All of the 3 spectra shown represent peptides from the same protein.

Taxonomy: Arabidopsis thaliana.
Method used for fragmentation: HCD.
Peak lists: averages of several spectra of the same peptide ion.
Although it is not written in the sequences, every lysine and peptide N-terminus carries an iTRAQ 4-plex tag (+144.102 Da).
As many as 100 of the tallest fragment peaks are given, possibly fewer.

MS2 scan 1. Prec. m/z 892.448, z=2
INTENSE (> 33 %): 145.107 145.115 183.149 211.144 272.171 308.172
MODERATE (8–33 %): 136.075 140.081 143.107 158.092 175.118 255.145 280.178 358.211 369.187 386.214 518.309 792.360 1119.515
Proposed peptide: YPIFAQQNYENPR
Conf.: 0.99
Also possible: nothing close
Peaks accounted for: Imm-Y 136.075, tag ion 145.107, y1-NH3+ 158.092, y1+ 175.118, PI-CO internal 183.149, PI internal 211.144, y2-NH3+ 255.145, y2+ 272.171, a1+ 280.178, b1+ 308.172, PIF internal 358.211, y3-NH3+ 369.187, y3+ 386.214, b3+ 518.309, y6+ 792.360, y9+ 1119.515

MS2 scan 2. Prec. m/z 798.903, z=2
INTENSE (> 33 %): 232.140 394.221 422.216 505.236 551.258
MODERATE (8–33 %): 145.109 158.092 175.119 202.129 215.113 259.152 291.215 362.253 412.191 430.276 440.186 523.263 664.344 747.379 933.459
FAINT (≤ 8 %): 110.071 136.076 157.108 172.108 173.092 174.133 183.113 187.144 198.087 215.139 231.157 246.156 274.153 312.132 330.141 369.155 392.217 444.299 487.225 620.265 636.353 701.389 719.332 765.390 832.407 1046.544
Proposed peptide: GGYEITIVDASN(deam)GR
Conf.: 0.99
Also possible: nothing close
Peaks accounted for: Imm-Y 136.076, tag ion 145.109, y1-H2O+ 157.108, y1-NH3+ 158.092, a1+ 174.133, y1+ 175.119, IT-CO internal 187.144, b1+ 202.129, y2-NH3+ 215.113, IT internal 215.139, a2+ 231.157, y2+ 232.140, b2+ 259.152, y3-NH3+ 330.141, a3+ 394.221, b3+ 422.216, y5-H2O+ 487.225, y5+ 505.236, a4+ 523.263, b4+ 551.258, y6+ 620.265, a5+ 636.353, b5+ 664.344, y7+ 719.332, b6-H2O+ 747.379, b6+ 765.390, y9+ 933.459, y10+ 1046.544

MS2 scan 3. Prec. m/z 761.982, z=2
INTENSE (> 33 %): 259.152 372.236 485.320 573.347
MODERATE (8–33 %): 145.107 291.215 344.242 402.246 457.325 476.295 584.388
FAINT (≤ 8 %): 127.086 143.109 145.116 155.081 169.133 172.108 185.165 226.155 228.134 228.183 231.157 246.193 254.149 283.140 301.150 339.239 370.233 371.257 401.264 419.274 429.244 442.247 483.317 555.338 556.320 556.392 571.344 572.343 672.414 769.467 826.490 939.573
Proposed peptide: NILVIGPVPGQK
Conf.: 0.99
Also possible: nothing close
Peaks accounted for: GP-CO internal 127.086, tag ion 145.107, GP internal 155.081, a1+ 231.157, GPV internal 254.149, b1+ 259.152, PGQ internal 283.140, y1+ 291.215, a2+ 344.242, b2+ 372.236, y2-H2O+ 401.264, y2-NH3+ 402.246, y2+ 419.274, a3+ 457.325, y3+ 476.295, b3+ 485.320, y4-H2O+ 555.338, y4-NH3+ 556.320, a4+ 556.392, y4+ 573.347, b4+ 584.388, y5+ 672.414, y6+ 769.467, y7+ 826.490, y8+ 939.573

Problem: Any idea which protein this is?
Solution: Cytochrome f (petA, P56771).

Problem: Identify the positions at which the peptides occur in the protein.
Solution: YPIFAQQNYENPR (36-48), NILVIGPVPGQK (146-157), GGYEITIVDASNGR (223-236).

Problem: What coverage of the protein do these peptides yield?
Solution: 12% of the protein: 39 of 320 residues.